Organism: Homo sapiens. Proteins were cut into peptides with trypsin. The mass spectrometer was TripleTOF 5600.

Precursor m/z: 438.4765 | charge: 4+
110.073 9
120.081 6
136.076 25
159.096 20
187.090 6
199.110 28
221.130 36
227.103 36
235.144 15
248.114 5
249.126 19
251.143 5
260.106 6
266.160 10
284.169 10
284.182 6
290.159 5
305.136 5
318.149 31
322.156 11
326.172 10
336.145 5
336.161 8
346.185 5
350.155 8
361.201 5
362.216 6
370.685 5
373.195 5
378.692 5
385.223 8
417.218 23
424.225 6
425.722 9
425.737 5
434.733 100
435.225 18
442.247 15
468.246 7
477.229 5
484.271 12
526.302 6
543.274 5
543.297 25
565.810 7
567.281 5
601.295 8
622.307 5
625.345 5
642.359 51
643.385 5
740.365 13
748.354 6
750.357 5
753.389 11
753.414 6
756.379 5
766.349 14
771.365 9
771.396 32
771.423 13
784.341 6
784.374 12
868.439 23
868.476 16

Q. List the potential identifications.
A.
#1 TFSVWYVPEVTGTHK [very high]

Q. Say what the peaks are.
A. imm(H) at 110.073; imm(F) at 120.081; imm(Y) at 136.076; imm(W) at 159.096; internal-PE-CO at 199.110; a2 at 221.130; internal-PE at 227.103; b2 at 249.126; y2 at 284.169; y8³⁺ at 290.159; b3-H2O at 318.149; internal-WY-CO at 322.156; internal-VPE at 326.172; b3 at 336.161; internal-WY at 350.155; y3 at 385.223; b4-H2O at 417.218; y4-H2O at 424.225; y8-H2O²⁺ at 425.722; y8²⁺ at 434.733; b4 at 435.225; y4 at 442.247; y9²⁺ at 484.271; y5 at 543.297; y10²⁺ at 565.810; y6-NH3 at 625.345; y6 at 642.359; y7-H2O at 753.389; a6 at 756.379; b6-H2O at 766.349; y7 at 771.396; b6 at 784.374; y8 at 868.439

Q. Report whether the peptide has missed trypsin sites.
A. It has none.

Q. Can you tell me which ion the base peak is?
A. Identity of m/z 434.733: y8²⁺ - the last 8 residues (PEVTGTHK), charge 2+.

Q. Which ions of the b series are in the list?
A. b2, b3, b4 and b6.

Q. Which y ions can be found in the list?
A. y2, y3, y4, y5, y6, y7, y8, y9 and y10.